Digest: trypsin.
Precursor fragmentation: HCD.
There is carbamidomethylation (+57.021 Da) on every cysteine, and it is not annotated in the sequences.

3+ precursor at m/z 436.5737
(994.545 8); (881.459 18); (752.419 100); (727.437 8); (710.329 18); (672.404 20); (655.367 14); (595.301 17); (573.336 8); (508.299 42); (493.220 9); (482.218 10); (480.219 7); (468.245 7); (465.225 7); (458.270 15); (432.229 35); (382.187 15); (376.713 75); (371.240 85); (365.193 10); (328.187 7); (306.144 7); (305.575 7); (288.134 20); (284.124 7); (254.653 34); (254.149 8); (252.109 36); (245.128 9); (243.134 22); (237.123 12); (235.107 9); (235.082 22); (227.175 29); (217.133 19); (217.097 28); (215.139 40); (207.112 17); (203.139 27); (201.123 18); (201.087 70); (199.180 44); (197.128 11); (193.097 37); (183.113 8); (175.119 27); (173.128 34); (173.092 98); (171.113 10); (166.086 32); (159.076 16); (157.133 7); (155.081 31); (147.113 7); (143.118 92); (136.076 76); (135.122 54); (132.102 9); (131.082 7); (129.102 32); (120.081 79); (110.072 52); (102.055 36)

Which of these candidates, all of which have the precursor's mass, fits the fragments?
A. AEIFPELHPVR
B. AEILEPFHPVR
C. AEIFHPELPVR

Answer B: AEILEPFHPVR. The number of matched b and y ions is 6 for A, 11 for B and 4 for C.

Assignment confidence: 99%
Peak annotations: 102.055 [imm E], 110.072 [imm H], 120.081 [imm F], 173.092 [a(2)], 175.119 [y(1)], 197.128 [int. PV], 199.180 [int. IL-CO], 201.087 [b(2)], 215.139 [int. EI-CO], 217.133 [int. PF-CO], 227.175 [int. IL], 243.134 [int. EI], 245.128 [int. PF], 254.653 [y(4)^2+], 328.187 [y(5)^2+], 371.240 [y(3)], 376.713 [y(6)^2+], 382.187 [int. PFH], 432.229 [y(7)-H2O^2+], 508.299 [y(4)], 655.367 [y(5)], 752.419 [y(6)], 881.459 [y(7)], 994.545 [y(8)]